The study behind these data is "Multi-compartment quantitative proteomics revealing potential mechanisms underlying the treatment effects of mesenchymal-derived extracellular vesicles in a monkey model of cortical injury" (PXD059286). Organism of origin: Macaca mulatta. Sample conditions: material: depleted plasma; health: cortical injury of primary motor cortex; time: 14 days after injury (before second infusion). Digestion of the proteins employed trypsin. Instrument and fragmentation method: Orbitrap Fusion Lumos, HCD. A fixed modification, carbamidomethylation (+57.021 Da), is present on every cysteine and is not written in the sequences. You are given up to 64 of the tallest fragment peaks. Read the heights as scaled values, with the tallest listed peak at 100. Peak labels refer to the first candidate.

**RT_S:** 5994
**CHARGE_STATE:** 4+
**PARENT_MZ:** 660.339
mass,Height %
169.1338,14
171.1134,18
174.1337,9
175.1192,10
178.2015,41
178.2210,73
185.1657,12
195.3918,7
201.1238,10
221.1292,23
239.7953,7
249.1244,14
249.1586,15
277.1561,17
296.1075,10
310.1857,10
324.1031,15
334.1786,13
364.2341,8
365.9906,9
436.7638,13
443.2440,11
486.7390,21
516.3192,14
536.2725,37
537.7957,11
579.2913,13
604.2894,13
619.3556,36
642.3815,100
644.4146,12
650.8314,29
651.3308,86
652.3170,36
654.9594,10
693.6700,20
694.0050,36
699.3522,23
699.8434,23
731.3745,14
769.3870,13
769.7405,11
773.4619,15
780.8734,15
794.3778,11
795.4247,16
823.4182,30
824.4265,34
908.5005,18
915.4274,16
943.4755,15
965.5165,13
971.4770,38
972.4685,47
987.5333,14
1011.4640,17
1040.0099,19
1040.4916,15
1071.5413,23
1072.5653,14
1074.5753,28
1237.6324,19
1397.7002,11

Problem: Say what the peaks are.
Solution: 516.3192 (y5) | 644.4146 (y6 +K) | 773.4619 (y7 +E) | 436.7638 (y8 2+ +V) | 987.5333 (y9 +D) | 1074.5753 (y10 +S) | 537.7957 (y10 2+) | 1237.6324 (y11 +Y) | 1397.7002 (y12 +C) | 699.3522 (y12 2+) | 780.8734 (y13 2+ +Y) | 971.4770 (y17 2+) | 1040.0099 (y18 2+ +H) | 693.6700 (y18 3+) | 731.3745 (y19 3+ +I) | 823.4182 (y21 3+ +YL) | 171.1134 (b2 +GL) | 334.1786 (b3 +Y) | 965.5165 (b9) | 201.1238 (y2-NH3) | 364.2341 (internal-LIH) | 694.0050 (y18 3+ isotope)

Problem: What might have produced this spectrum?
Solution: GLYLIHGPNLYCYSDVEKLNAAK, 0.99

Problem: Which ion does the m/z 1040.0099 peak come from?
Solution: It is y18 2+ at m/z 1040.0099: the last 18 residues (HGPNLYCYSDVEKLNAAK), charge 2+.

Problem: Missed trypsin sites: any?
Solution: 1, on the C-terminal side of K18.

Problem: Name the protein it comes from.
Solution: Hemopexin (EGK_06541, G7NE15), residues 424 to 446; number of other genes with the same peptide: 1.